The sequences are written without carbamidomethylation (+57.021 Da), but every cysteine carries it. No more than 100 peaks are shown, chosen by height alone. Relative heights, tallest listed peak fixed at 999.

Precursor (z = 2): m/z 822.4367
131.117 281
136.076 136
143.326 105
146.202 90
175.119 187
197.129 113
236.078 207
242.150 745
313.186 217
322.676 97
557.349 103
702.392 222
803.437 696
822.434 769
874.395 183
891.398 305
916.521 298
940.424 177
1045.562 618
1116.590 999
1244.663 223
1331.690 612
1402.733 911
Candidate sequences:
1) LQASQAEITSLQQAR: very strong, 99%
Modifications: none | Formula: C68H118N22O25 | Bonds covered: 9 of 14 | Protein: Golgin A3 (Golga3, D3ZLD5) | Position in protein: 557-571 | Species: Rattus norvegicus | Order not shown by the fragments: L1-Q2, S10-A14
Peak identities: 175.119 -> y_1 +R | 702.392 -> y_6 | 803.437 -> y_7 +T | 916.521 -> y_8 +I | 1045.562 -> y_9 +E | 1116.590 -> y_10 +A | 1244.663 -> y_11 +Q | 1331.690 -> y_12 +S | 1402.733 -> y_13 +A | 242.150 -> b_2 +LQ | 313.186 -> b_3 +A | 822.434 -> precursor 2+

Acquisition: Sample from Rattus norvegicus. Protease for the digest: trypsin. Analysis was carried out on Q Exactive.